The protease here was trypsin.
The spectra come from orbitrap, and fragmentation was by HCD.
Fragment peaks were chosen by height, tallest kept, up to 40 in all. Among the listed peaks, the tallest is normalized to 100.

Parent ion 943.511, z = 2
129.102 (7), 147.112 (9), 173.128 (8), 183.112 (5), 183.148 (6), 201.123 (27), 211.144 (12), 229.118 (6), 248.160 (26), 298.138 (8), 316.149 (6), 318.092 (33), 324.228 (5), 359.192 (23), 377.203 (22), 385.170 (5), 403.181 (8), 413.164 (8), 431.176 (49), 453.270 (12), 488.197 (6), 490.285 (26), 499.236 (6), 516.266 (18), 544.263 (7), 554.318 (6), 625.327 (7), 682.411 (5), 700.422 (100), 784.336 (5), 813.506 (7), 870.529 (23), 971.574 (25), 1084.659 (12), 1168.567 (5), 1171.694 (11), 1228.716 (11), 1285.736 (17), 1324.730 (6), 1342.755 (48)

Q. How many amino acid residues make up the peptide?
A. 19 amino acid residues.

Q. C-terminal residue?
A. Lysine, written K.

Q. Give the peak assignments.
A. 147.112 [y1] | 248.160 [y2] | 377.203 [y3] | 490.285 [y4] | 700.422 [y6] | 813.506 [y7] | 870.529 [y8] | 971.574 [y9] | 1084.659 [y10] | 1171.694 [y11] | 1228.716 [y12] | 1285.736 [y13] | 1342.755 [y14] | 201.123 [b2] | 316.149 [b3] | 431.176 [b4] | 544.263 [b5] | 129.102 [y1-H2O] | 359.192 [y3-H2O] | 682.411 [y6-H2O] | 183.112 [b2-H2O] | 298.138 [b3-H2O] | 413.164 [b4-H2O] | 173.128 [a2] | 403.181 [a4] | 516.266 [a5] | 183.148 [internal-LP-CO] | 211.144 [internal-LP] | 229.118 [internal-DL] | 318.092 [internal-SDD] | 324.228 [internal-LPI] | 453.270 [internal-PIIE] | 554.318 [internal-PIIET]

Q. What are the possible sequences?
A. LSDDLGGGSLTGLPIIETK
Assignment confidence: high